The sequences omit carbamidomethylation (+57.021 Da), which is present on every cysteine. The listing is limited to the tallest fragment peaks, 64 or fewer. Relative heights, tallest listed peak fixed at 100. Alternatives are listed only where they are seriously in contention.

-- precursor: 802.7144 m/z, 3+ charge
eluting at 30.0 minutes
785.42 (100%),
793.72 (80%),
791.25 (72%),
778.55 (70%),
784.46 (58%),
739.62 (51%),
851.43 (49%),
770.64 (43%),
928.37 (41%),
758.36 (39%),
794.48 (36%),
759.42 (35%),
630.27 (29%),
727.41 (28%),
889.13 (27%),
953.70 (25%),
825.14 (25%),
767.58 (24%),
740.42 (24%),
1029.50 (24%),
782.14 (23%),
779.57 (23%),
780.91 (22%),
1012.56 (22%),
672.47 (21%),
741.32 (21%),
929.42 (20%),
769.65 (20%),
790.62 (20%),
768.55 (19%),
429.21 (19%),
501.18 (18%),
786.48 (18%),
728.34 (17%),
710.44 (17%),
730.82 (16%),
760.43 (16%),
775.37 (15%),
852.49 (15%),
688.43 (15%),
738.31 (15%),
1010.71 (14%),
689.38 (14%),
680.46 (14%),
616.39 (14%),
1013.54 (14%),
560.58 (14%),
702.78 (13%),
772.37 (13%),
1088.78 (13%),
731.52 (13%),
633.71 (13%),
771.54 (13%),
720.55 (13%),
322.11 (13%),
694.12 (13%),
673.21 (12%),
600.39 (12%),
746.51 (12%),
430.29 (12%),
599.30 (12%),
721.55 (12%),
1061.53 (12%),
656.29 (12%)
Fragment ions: 778.55 -> y14++; 739.62 -> b14++; 851.43 -> b8; 928.37 -> y8; 758.36 -> y6; 630.27 -> y5; 889.13 -> b17++; 953.70 -> b18++; 825.14 -> b16++; 1029.50 -> y9; 929.42 -> y8 M+1; 501.18 -> y4; 852.49 -> b8 M+1; 738.31 -> b7; 1010.71 -> b19++; 616.39 -> b12-H2O++; 1061.53 -> b10
Match: ISHTSPDIPLSTQTGIQENCAH
Assignment confidence: 0.90
Mods: only the fixed ones; Backbone bonds with an ion: 9 of 21; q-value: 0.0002; Specificity: one end was not made by the enzyme; Order taken from the database: I1-D7, P9-L10, S11-Q13, G15-I16, C20-H22

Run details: Experimental condition: run type: standard; material: synthetic tryptic peptide pool. MS/MS on Orbitrap Fusion ETD, fragmentation by CID. Fragment tolerance: 0.5 m/z. These are synthetic peptides, not a digest.